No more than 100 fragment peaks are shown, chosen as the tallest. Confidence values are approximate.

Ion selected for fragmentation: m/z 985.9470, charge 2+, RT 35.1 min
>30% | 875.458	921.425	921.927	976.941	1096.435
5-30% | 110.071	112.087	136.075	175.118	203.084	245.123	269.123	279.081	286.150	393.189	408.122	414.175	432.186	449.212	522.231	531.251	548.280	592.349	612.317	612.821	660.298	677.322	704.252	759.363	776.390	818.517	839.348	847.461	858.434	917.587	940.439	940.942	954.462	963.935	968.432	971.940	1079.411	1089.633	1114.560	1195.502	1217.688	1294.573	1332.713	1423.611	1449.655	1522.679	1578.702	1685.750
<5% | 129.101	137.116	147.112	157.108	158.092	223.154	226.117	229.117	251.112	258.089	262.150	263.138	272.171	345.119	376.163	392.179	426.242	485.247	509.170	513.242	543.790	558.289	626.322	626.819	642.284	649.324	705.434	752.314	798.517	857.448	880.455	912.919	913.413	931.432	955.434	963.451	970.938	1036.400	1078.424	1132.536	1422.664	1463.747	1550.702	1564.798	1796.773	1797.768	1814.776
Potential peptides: {"ERYVEVVPC[+57.0215]STEEMSR": 0.99}
Chemical formula: C81H131N23O30S2
Intensity explained: 75%
Cleavages seen: 13 of 15
Protein match: Epithelial splicing regulatory protein 2 (ESRP2, Q9H6T0)
Organism: Homo sapiens
Precursor neutral mass: 1969.879 Da
Marked peaks:
immonium R-NH3: 112.087
immonium Y: 136.075
y1-H2O: 157.108
y1-NH3: 158.092
y1: 175.118
int. VE: 229.117
y2-NH3: 245.123
int. PC[+57.0215]: 258.089
y2: 262.150
int. YV: 263.138
b2-NH3: 269.123
b2: 286.150
int. PC[+57.0215]S: 345.119
y3-NH3: 376.163
int. YVE: 392.179
y3: 393.189
b3-NH3: 432.186
b3: 449.212
y4: 522.231
b4-NH3: 531.251
b4: 548.280
a5: 649.324
b5-NH3: 660.298
b5: 677.322
int. PC[+57.0215]STEE: 704.252
y6: 752.314
b6-NH3: 759.363
b6: 776.390
y7: 839.348
a7: 847.461
b7-H2O: 857.448
b7-NH3: 858.434
b7: 875.458
y15-NH3^2: 912.919
y15-NH3^2 isotope: 913.413
y15^2: 921.425
y15^2 isotope: 921.927
precursor-H2O^2: 976.941
y9-H2O: 1078.424
y9-NH3: 1079.411
y9: 1096.435
b9: 1132.536
y10: 1195.502
y11: 1294.573
y12: 1423.611
b12: 1449.655
y13: 1522.679
a13: 1550.702
b13: 1578.702
y14: 1685.750
b15: 1796.773
b15 isotope: 1797.768

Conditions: The origin of the sample is Homo sapiens. Conditions of this sample: strain: HEK293; material: cells; extract: total proteome; method: SILAC labelling; fraction: 12. The protease here was trypsin. Precursors were fragmented using HCD.